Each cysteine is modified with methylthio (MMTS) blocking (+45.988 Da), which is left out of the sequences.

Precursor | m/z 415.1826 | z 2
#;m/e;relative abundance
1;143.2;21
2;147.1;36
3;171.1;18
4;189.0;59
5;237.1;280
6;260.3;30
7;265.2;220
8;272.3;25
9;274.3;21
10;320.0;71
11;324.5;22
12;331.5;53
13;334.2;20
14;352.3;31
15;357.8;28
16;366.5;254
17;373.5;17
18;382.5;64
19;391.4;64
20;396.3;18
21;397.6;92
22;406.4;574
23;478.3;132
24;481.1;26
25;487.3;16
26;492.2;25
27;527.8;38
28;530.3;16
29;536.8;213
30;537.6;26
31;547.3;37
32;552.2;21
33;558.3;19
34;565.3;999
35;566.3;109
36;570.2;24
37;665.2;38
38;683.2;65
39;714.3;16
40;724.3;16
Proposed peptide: DCSFALK 99%
Modifications: only the fixed ones; Elemental formula: C35H56N8O11S2; Precursor error: -0.4 ppm; Matched intensity: 69%; Bond coverage: 5 of 6; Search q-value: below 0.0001; Protein: STI1 domain-containing protein (BEMITA_LOCUS6957, A0A9P0ABE8); Species: Bemisia tabaci
Fragment assignments: y1 at 147.1, a2 at 237.1, y2 at 260.3, b2 at 265.2, b3-H2O at 334.2, b3 at 352.3, y6(2+) at 357.8, prec-H2O(2+) at 406.4, y4 at 478.3, b4-H2O at 481.1, y5-H2O at 547.3, b5-H2O at 552.2, y5 at 565.3, y5+i at 566.3, b5 at 570.2, b6-H2O at 665.2, b6 at 683.2

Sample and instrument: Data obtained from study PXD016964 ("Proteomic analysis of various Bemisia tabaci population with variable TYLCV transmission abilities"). Sample origin: Bemisia tabaci. Whole-body proteomes of nine laboratory-reared whitefly populations from two cryptic species (MEAM1 and MED) differing in their ability to transmit Tomato yellow leaf curl virus were compared. The aim was to find insect and bacterial symbiont proteins associated with efficient virus transmission, with three biological and three technical replicates per population. Protein cleavage by trypsin. MS used: LTQ Orbitrap Velos. Low-resolution MS/MS; allow 0.5 m/z on fragment masses.